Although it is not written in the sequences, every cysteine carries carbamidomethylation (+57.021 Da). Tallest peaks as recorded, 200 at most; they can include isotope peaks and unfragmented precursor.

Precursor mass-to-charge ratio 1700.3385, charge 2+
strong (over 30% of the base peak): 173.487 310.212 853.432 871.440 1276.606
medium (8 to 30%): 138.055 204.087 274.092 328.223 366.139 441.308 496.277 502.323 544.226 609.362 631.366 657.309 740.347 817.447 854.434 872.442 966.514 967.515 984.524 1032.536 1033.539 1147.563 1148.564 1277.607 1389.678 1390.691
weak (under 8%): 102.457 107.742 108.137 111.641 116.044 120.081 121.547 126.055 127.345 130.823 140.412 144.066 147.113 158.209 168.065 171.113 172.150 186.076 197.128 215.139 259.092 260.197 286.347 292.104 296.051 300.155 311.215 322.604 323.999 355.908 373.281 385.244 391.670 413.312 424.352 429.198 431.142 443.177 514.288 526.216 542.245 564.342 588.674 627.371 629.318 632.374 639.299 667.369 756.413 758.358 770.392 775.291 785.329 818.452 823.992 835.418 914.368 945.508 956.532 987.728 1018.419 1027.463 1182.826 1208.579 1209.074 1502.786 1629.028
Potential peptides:
  LTIIGEEDLPSEEVDQELIEDSQWEEILK (0.99)
Molecular formula: C149H235N33O57
Monoisotopic mass: 3398.6505 Da
Matched intensity: 57%
Cleavages seen: 19 of 28
Source protein: 3'(2'),5'-bisphosphate nucleotidase 1 (BPNT1, O95861)
Taxon: Homo sapiens
Neutral mass: 3398.662 Da
Assignments:
mz,ion
147.113,y1
171.113,internal-IG
197.128,b2-H2O
215.139,b2
259.092,internal-EE
260.197,y2
300.155,internal-IGE
310.212,b3-H2O
311.215,b3-H2O isotope
328.223,b3
373.281,y3
385.244,internal-TIIG
413.312,a4
429.198,internal-IGEE
431.142,internal-GEED
441.308,b4
443.177,internal-PSEE
502.323,y4
542.245,internal-PSEEV
609.362,b6-H2O
627.371,b6
631.366,y5
632.374,y5 isotope
756.413,b7
817.447,y6
818.452,y6 isotope
853.432,b8-H2O
854.434,b8-H2O isotope
871.440,b8
872.442,b8 isotope
945.508,y7
956.532,a9
966.514,b9-H2O
967.515,b9-H2O isotope
984.524,b9
1032.536,y8
1033.539,y8 isotope
1147.563,y9
1148.564,y9 isotope
1208.579,y20^2
1209.074,y20^2 isotope
1276.606,y10
1277.607,y10 isotope
1389.678,y11
1390.691,y11 isotope
1502.786,y12

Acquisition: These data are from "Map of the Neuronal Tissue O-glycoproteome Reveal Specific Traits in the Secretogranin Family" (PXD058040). This sample is of Homo sapiens origin. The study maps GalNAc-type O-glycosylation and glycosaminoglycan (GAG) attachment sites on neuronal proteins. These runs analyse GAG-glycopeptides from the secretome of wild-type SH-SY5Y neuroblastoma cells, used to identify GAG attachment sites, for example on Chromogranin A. Experimental condition: strain: SH-SY5Y; material: conditioned culture medium (secretome); genotype: wild type; medium: serum-free RPMI. The enzyme used for digestion was trypsin. Peptides were fragmented with HCD and the spectra were recorded on Orbitrap Fusion.